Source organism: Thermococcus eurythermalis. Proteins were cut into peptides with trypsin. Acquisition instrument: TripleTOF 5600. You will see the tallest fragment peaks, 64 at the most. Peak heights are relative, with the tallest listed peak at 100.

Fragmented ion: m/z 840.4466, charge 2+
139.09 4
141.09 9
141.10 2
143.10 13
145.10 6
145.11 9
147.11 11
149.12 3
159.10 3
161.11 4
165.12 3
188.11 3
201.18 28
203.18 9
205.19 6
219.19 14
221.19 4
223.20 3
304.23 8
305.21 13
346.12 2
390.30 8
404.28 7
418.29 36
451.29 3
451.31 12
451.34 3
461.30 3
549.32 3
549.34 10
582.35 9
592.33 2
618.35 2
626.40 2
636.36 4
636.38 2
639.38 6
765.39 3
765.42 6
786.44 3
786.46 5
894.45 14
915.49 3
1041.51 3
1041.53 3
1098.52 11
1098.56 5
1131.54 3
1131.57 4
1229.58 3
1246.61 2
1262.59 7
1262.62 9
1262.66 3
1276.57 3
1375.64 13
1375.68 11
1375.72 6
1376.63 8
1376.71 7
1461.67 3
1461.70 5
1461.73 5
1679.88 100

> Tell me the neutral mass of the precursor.
1678.879 Da. Working: subtract the proton mass 1.00728 from the m/z, then multiply by 2.

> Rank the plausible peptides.
1) (itraq8)-IMSEEFGMK(itraq8) (prob. 99%)

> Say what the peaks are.
1679.88: precursor
418.29: b1
894.45: b5
305.21: intact tag
451.31: y1
549.34: b2
582.35: y2
1262.62: y8
390.30: a1
639.38: y3
765.42: b4
1098.56: b7
1131.57: y7
786.44: y4
915.49: y5
1041.53: b6
1229.58: b8
618.35: b3-H2O
636.38: b3
346.12: int(SEE)

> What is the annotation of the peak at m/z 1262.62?
Assignment for m/z 1262.62: y8, i.e. the last 8 residues (MSEEFGMK), charge 1+.